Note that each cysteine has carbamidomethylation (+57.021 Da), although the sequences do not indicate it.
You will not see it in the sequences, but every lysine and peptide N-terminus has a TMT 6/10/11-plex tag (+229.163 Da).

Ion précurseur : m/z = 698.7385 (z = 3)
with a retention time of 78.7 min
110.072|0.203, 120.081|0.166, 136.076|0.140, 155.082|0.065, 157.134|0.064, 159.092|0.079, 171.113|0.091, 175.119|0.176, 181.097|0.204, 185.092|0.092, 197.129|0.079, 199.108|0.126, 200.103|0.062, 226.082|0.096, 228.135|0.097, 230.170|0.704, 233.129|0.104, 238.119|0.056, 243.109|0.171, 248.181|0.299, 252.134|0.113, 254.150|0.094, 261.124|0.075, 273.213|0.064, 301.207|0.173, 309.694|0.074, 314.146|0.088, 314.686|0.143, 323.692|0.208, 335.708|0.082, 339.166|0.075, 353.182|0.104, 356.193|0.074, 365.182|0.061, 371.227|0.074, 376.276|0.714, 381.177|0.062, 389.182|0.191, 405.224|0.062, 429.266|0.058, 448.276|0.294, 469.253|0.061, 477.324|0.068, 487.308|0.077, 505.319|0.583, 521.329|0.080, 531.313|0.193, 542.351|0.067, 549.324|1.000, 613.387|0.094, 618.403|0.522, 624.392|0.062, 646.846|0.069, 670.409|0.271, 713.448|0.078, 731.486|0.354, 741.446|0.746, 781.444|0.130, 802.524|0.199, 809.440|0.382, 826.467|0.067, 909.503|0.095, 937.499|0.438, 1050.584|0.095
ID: AFTPYQLNQALLEK
Probability: 99%
Modifications: only the fixed ones
Molecular formula: C92[13C]8H158N20[15N]2O26
Precursor mass error: +0.5 ppm
From protein: Ornithine carbamoyltransferase (argF, Q935Y4)
Protein positions: 239-252
Species: Synechococcus elongatus
Observed mass: 2093.194 Da
Marked peaks:
| m/z | ion |
|---|---|
| 376.276 | y1 |
| 505.319 | y2 |
| 618.403 | y3 |
| 731.486 | y4 |
| 802.524 | y5 |
| 301.207 | b1 |
| 448.276 | b2 |
| 549.324 | b3 |
| 809.440 | b5 |
| 937.499 | b6 |
| 1050.584 | b7 |
| 487.308 | y2-H2O |
| 531.313 | b3-H2O |
| 273.213 | a1 |
| 521.329 | a3 |
| 781.444 | a5 |
| 909.503 | a6 |
| 171.113 | int. TP-CO |
| 181.097 | int. TP-H2O |
| 199.108 | int. TP |
| 200.103 | int. QA |
| 228.135 | int. LN |
| 233.129 | int. PY-CO |
| 243.109 | int. NQ |
| 261.124 | int. PY |
| 314.146 | int. NQA |
| 356.193 | int. QLN |
| 389.182 | int. PYQ |
| 120.081 | immonium F |
| 136.076 | immonium Y |
| 230.170 | tag ion |

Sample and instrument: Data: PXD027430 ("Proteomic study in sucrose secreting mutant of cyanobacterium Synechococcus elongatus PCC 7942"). Origin (species): Synechococcus elongatus PCC 7942 = FACHB-805. Experimental condition: strain: PCC 7942. Protease: trypsin. MS instrument: Q Exactive HF.